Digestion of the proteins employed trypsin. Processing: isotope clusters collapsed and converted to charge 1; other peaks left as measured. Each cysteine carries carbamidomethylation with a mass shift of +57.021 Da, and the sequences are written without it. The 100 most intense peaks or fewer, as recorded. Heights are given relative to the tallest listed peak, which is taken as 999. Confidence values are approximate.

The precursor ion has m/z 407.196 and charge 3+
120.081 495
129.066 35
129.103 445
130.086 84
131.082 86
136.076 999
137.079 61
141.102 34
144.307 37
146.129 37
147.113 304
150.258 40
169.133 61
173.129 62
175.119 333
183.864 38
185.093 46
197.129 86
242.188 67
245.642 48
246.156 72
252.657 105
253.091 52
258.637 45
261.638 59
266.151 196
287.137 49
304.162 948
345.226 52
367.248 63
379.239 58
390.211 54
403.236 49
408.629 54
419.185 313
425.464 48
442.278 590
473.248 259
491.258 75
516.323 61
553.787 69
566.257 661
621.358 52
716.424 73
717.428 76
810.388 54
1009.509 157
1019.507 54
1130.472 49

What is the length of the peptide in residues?
9 residues in total.

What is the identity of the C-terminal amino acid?
That is arginine (R).

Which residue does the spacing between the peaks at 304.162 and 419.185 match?
Difference 115.023, in line with aspartate (D) (residue mass 115.027).

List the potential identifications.
KFNTYFDER, almost certain

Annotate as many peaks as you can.
175.12 y1, 304.16 y2, 419.19 y3, 566.26 y4, 390.21 b3, 491.26 b4, 287.14 y2-NH3, 473.25 b4-H2O, 120.08 imm(F), 136.08 imm(Y), 137.08 imm(Y) 13C

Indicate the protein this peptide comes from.
Large ribosomal subunit protein mL66 (LOC118268824, A0A9R0EK55, Spodoptera frugiperda), residues 156 to 164; number of other genes with the same peptide: 2.